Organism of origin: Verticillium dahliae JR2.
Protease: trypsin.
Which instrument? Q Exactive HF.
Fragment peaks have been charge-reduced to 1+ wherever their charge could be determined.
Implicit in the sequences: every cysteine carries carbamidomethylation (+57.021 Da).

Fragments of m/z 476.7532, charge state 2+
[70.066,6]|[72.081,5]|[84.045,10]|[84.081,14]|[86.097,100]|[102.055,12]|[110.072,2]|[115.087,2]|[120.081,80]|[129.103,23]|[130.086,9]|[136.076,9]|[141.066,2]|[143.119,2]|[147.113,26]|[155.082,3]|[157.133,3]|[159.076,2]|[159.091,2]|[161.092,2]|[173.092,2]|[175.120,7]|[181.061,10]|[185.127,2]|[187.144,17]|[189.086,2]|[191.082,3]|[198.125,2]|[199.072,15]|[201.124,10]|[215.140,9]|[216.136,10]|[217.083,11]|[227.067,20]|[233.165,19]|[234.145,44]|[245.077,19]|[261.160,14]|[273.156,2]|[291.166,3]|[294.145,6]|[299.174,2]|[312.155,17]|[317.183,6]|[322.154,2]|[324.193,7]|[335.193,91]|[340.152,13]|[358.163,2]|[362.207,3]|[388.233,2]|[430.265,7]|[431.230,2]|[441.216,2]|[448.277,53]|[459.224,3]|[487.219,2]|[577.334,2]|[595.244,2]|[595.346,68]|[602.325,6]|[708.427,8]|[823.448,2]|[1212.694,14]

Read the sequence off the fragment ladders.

The precursor ion at m/z 476.7532 carries charge 2+, so its neutral mass is 951.492 Da.

From the C-terminus, the y series, with water plus one proton (19.018) as its origin:
y1 147.113: +128.095 = K
y2 234.145: +87.032 = S
y3 335.193: +101.048 = T
y4 448.277: +113.084 = L/I
y5 595.346: +147.069 = F
y6 708.427: +113.081 = L/I
Last y -> MH+ (whole peptide): 244.07 = perhaps D + E, or M(+15.99) + P (order unknown)

Reading from the N-terminal end, the b series starts at a proton (1.007):
b2 245.077: +244.070 = perhaps D + E, or M(+15.99) + P (order unknown)
b3 358.163: +113.086 = L/I

The steps fix <gap 244.070>LFLTSK, where a mass stands for residues that they leave open. L is written for L/I.

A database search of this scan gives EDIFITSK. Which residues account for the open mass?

244.070 Da is ED, whose residues add up to 244.070.
Peptide mass: 951.491 Da (calculated).

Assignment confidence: very strong
Labelled peaks: 84.045 [Imm-E-H2O] | 84.081 [Imm-K-NH3] | 86.097 [Imm-L/I] | 102.055 [a1] | 120.081 [Imm-F] | 129.103 [y1-H2O] | 130.086 [y1-NH3] | 147.113 [y1] | 161.092 [int. TS-CO] | 187.144 [int. IT-CO] | 189.086 [int. TS] | 215.140 [int. IT] | 216.136 [y2-H2O] | 217.083 [a2] | 227.067 [b2-H2O] | 233.165 [int. IF-CO] | 234.145 [y2] | 245.077 [b2] | 261.160 [int. IF] | 317.183 [y3-H2O] | 335.193 [y3] | 340.152 [b3-H2O] | 358.163 [b3] | 362.207 [int. FIT] | 430.265 [y4-H2O] | 448.277 [y4] | 487.219 [b4-H2O] | 577.334 [y5-H2O] | 595.346 [y5] | 708.427 [y6]